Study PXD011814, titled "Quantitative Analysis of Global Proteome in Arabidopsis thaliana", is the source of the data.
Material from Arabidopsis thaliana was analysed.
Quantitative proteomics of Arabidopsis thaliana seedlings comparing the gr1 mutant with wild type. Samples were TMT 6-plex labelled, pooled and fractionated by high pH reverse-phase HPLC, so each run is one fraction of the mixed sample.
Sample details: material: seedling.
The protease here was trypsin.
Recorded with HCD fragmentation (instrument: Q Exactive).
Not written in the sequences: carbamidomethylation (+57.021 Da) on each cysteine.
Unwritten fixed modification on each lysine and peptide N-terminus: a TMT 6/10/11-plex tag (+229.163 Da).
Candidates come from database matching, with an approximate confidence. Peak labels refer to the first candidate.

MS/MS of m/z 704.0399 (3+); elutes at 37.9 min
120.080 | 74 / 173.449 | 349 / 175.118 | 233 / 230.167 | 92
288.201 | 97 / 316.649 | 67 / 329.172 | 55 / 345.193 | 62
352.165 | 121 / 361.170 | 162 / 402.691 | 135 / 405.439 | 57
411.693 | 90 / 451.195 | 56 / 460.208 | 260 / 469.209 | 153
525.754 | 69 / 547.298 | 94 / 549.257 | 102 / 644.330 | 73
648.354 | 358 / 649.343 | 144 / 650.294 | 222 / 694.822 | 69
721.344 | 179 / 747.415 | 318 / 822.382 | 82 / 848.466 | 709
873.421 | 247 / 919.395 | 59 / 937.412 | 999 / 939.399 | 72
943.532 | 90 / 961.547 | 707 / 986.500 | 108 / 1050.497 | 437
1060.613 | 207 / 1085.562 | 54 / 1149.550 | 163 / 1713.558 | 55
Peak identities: y1 +R (175.118), y2 +L (288.201), y4 +QM (547.298), y5 +T (648.354), y6 +V (747.415), y7 +T (848.466), y8 +L (961.547), y9 +V (1060.613), b1 +D (345.193), b3 +GM[+15.9949] (549.257), b4 +T (650.294), b5 +A (721.344), b6 +T (822.382), b7 +D (937.412), b8 +L (1050.497), b9 +V (1149.550), y8-H2O (943.532), b7-H2O (919.395), b8-CH4SO (986.500), b9-CH4SO (1085.562), tag ion (230.167)
Rank 1: DGM[+15.9949]TATDLVLTVTQMLR
Probability: 99%
Formula: C86[13C]4H157N22[15N]O30S2
Calculated mass: 2109.1013 Da
Mass error: -1.6 ppm
Intensity explained: 70%
Bonds covered: 14 of 16
Protein match: Aconitate hydratase 1 (ACO1, Q42560)
Order not fixed by the main ion series: G2-M3, Q14-M15